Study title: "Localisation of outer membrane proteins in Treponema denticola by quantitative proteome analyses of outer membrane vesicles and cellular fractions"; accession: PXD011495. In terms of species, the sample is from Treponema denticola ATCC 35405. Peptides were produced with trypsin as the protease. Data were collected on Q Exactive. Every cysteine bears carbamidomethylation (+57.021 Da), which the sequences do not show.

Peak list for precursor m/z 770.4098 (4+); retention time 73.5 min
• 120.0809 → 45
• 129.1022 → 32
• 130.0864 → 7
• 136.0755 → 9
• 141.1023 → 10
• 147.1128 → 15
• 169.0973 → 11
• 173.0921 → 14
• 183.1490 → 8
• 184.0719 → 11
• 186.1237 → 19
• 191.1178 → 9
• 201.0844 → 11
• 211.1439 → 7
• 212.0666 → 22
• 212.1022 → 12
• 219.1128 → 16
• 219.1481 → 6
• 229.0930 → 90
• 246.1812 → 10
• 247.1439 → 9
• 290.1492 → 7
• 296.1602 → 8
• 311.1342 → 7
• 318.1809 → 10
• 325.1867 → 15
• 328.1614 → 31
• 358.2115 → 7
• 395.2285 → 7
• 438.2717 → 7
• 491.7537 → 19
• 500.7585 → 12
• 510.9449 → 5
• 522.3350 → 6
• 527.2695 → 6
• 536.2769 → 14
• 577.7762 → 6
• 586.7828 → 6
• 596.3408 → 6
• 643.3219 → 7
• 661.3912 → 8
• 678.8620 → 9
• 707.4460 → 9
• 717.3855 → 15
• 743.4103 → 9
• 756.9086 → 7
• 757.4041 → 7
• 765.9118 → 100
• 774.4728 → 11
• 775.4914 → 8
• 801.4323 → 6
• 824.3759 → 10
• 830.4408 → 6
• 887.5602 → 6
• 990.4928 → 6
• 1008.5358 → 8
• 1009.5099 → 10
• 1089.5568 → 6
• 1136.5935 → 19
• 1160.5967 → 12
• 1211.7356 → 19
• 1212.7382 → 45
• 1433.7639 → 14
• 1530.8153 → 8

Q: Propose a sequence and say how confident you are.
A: AEGKPIFSSTAAVFAAPPTVGAGEDGKYLVK
Assignment confidence: 0.99

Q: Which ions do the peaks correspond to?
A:
- 147.1128: y1
- 246.1812: y2
- 707.4460: y6
- 1008.5358: y9
- 1136.5935: y11
- 1433.7639: y14
- 717.3855: y14(2+)
- 1530.8153: y15
- 765.9118: y15(2+)
- 510.9449: y15(3+)
- 801.4323: y16(2+)
- 201.0844: b2
- 596.3408: b6
- 743.4103: b7
- 830.4408: b8
- 1089.5568: b11
- 1160.5967: b12
- 129.1022: y1-H2O
- 130.0864: y1-NH3
- 756.9086: y15-H2O(2+)
- 757.4041: y15-NH3(2+)
- 500.7585: b10-H2O(2+)
- 536.2769: b11-H2O(2+)
- 173.0921: a2
- 141.1023: internal AP-CO
- 169.0973: internal AP
- 183.1490: internal PI-CO
- 186.1237: internal GK
- 191.1178: internal FA-CO
- 211.1439: internal PI
- 219.1128: internal FA
- 219.1481: internal VF-CO
- 247.1439: internal VF
- 290.1492: internal FAA
- 296.1602: internal PPT
- 318.1809: internal AVF
- 358.2115: internal PIF
- 395.2285: internal PPTV
- 120.0809: Imm-F
- 136.0755: Imm-Y

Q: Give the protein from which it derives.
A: Major outer sheath protein (TDE_0405, F7IWF6), residues 233 to 263.